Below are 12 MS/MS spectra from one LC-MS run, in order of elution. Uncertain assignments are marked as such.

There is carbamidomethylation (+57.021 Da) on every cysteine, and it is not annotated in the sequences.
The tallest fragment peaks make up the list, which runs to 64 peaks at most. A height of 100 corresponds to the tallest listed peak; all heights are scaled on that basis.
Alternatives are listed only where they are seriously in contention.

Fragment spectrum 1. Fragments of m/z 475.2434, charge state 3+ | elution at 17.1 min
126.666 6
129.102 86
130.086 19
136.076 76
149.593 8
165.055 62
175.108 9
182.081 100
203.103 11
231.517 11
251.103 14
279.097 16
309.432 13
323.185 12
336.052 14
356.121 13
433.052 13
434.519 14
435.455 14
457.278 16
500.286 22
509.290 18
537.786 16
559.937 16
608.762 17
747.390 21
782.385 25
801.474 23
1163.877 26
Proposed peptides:
1. KSQLKAGTANQDY: high
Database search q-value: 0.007; Neutral mass: 1422.708 Da
Peak labels:
182.081	y1
457.278	b4
500.286	b10++
279.097	y2-H2O
136.076	imm(Y)

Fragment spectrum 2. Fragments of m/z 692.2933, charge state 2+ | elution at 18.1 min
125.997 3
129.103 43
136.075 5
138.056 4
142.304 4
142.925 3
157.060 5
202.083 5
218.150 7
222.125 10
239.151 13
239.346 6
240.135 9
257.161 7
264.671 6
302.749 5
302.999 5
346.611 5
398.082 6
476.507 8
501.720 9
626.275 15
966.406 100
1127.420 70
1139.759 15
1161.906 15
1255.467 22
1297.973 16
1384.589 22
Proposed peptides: not identified
Neutral mass: 1382.572 Da

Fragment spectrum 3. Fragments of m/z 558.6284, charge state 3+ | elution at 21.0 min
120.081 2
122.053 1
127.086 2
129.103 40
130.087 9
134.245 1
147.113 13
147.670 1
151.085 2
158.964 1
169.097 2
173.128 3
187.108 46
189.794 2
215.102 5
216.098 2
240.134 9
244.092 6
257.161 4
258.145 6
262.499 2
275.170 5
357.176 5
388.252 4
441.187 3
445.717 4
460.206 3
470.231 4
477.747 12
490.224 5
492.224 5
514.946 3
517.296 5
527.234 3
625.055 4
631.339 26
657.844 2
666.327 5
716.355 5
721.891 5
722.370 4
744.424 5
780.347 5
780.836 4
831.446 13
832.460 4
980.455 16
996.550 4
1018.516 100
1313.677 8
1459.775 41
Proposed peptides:
1. DVKEKNESINELQK: very high
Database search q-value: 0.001; Neutral mass: 1672.863 Da
Peak labels:
147.113	y1
275.170	y2
388.252	y3
517.296	y4
631.339	y5
744.424	y6
831.446	y7
1459.775	y12
215.102	b2
129.103	y1-H2O
130.087	y1-NH3
257.161	y2-H2O
258.145	y2-NH3
1313.677	y11-H2O
187.108	a2
216.098	internal NE-CO
244.092	internal NE
357.176	internal INE

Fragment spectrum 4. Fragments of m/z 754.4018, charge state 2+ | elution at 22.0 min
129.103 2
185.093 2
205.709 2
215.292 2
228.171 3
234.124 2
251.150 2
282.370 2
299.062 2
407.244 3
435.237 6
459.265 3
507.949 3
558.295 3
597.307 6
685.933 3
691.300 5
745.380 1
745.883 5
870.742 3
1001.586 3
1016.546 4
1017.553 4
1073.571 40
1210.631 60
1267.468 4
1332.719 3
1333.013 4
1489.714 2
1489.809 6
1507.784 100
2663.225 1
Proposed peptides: unknown
Neutral mass: 1506.789 Da

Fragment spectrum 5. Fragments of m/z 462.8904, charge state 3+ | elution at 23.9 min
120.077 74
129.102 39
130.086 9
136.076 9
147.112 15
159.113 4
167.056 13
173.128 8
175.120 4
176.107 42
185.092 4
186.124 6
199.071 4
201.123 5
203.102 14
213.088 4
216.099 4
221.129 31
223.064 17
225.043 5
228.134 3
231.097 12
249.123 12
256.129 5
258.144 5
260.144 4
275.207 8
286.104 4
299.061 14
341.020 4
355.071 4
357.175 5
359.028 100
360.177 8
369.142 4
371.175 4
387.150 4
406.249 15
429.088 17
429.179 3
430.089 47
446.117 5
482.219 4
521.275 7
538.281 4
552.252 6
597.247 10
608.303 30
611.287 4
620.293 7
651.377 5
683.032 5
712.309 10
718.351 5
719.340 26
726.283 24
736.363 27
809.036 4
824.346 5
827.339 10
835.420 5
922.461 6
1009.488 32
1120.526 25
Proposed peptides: none found
Neutral mass: 1385.649 Da

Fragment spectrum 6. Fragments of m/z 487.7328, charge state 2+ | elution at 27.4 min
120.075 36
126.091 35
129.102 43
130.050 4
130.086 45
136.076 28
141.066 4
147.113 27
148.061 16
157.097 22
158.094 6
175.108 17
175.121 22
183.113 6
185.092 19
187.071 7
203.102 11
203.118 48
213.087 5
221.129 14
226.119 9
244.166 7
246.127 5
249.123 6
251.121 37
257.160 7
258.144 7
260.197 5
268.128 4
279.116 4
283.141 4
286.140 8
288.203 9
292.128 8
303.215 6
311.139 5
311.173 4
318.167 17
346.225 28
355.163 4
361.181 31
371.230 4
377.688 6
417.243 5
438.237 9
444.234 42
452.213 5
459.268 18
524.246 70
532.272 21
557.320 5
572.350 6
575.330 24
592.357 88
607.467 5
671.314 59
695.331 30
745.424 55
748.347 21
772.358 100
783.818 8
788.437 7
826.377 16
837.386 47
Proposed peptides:
1. TTTFYGER: high
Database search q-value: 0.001; Neutral mass: 973.451 Da
Peak labels:
175.121	y1
361.181	y3
524.246	y4
772.358	y6
203.102	b2
671.314	b6
158.094	y1-NH3
185.092	b2-H2O
286.140	b3-H2O
175.108	a2
136.076	imm(Y)

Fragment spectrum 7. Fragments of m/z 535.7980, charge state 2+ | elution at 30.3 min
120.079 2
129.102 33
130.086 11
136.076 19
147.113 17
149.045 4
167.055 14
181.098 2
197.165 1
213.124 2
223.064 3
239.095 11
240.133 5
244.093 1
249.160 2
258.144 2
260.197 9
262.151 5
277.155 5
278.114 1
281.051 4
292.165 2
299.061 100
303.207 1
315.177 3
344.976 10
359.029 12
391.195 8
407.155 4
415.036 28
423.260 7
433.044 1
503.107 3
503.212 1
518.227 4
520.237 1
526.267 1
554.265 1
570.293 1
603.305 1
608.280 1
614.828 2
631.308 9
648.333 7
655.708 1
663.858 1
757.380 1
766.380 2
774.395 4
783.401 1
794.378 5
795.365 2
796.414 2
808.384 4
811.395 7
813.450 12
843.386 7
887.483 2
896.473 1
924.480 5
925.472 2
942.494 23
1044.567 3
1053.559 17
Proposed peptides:
1. KENYLYLK: high
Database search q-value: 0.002; Neutral mass: 1069.581 Da
Peak labels:
147.113	y1
260.197	y2
423.260	y3
813.450	y6
942.494	y7
258.144	b2
648.333	b5
811.395	b6
924.480	b7
129.102	y1-H2O
130.086	y1-NH3
925.472	y7-NH3
240.133	b2-H2O
518.227	b4-NH3
631.308	b5-NH3
794.378	b6-NH3
783.401	a6
391.195	internal NYL
407.155	internal ENY
520.237	internal ENYL
136.076	imm(Y)

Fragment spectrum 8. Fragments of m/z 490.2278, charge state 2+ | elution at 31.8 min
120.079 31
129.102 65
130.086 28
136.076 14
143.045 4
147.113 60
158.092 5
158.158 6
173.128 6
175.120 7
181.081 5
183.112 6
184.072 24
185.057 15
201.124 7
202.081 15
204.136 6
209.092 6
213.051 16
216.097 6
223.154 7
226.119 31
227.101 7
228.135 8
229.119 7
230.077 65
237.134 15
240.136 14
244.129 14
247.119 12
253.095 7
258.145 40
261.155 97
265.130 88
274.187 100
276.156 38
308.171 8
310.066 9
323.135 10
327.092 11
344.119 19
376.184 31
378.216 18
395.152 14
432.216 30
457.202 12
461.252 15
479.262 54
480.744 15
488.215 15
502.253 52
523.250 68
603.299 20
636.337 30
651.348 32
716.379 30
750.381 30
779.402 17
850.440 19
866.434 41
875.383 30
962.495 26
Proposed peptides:
1. NDNLFDNK: very high
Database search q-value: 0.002; Neutral mass: 978.441 Da
Peak labels:
147.113	y1
261.155	y2
376.184	y3
523.250	y4
636.337	y5
750.381	y6
230.077	b2
344.119	b3
457.202	b4
129.102	y1-H2O
130.086	y1-NH3
244.129	y2-NH3
213.051	b2-NH3
327.092	b3-NH3
202.081	a2
120.079	imm(F)

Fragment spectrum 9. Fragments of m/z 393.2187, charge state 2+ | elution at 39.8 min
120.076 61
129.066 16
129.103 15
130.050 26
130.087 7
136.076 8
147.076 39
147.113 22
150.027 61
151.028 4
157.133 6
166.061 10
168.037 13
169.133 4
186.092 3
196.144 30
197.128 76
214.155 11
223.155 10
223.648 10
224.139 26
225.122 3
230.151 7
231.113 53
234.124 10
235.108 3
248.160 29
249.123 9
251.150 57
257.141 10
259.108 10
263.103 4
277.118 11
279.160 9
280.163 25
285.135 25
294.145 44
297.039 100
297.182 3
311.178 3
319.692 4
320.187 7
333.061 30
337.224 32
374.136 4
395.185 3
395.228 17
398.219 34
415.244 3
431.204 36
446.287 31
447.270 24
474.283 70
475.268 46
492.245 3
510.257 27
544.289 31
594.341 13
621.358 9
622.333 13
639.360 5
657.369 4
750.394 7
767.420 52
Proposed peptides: no confident match
Neutral mass: 784.423 Da

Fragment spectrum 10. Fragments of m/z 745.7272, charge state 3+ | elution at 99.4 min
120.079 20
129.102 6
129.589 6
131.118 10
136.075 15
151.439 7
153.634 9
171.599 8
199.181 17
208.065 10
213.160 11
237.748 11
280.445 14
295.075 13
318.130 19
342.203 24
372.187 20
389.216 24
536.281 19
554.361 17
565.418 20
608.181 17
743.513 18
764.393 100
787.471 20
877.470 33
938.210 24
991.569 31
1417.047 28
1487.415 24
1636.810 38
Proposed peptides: unassigned
Neutral mass: 2234.160 Da

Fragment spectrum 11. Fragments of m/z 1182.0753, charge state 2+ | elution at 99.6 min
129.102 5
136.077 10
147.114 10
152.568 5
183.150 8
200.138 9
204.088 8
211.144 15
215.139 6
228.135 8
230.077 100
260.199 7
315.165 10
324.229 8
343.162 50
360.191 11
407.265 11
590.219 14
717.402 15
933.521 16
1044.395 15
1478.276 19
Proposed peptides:
1. DNICSPLINNTFQEFYFLK: high
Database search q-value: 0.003; Neutral mass: 2362.136 Da
Peak labels:
147.114	y1
260.199	y2
407.265	y3
717.402	y5
230.077	b2
343.162	b3
590.219	b5
129.102	y1-H2O
315.165	a3
183.150	internal PL-CO
200.138	internal NI-CO
211.144	internal PL
228.135	internal NI
324.229	internal PLI
136.077	imm(Y)

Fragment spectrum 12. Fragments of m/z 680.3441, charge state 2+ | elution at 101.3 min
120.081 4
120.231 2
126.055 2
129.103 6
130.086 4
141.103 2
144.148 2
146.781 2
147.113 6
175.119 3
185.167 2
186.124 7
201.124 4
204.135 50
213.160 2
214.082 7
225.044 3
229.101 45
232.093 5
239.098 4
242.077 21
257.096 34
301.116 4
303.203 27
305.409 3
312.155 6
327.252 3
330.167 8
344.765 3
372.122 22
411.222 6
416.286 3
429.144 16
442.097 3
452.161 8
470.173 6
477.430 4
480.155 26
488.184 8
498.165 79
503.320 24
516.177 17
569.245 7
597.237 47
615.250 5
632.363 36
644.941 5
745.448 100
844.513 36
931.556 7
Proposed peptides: none found
Neutral mass: 1358.674 Da

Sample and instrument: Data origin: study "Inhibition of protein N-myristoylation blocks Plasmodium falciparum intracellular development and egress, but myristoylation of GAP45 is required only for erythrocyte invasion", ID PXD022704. The origin of the sample is Plasmodium falciparum 3D7. Experimental condition: strain: 3D7; material: schizont-stage parasites (saponin-lysed infected erythrocytes); treatment: vehicle (DMSO); time: 11 hours labelling, 34 to 45 hours post-invasion; medium: RPMI 1640 with Albumax II; extract: YnMyr-labelled proteins, neutravidin enriched. Digestion of the proteins employed trypsin. Spectra from Q Exactive.